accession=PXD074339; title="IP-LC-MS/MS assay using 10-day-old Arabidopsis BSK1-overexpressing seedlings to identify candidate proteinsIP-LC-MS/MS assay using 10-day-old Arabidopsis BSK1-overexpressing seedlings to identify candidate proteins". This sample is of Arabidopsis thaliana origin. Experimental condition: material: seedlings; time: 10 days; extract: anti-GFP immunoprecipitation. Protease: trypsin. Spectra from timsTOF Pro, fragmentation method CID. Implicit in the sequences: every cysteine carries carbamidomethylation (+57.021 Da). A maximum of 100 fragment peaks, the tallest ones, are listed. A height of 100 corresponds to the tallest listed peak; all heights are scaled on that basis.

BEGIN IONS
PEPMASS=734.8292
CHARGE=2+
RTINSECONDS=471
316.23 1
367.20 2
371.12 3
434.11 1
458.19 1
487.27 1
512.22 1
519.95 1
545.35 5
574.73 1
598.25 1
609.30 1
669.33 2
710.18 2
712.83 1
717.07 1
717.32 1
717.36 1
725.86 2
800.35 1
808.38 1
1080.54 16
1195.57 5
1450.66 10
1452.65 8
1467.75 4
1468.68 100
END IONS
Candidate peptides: {"EGSDPAKDSQSGYK": "fairly high, 90%"}
Calculated mass: 1467.6478 Da
Matched intensity: 73%
Cleavages seen: 4 of 13
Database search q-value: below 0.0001
Order not fixed by the main ion series: E1-S3, P5-D8, S9-S11, G12-K14
Matched peaks: 367.20 [y3], 371.12 [b4-18], 669.33 [y6], 800.35 [b8], 1080.54 [y10], 1195.57 [y11], 1468.68 [parent]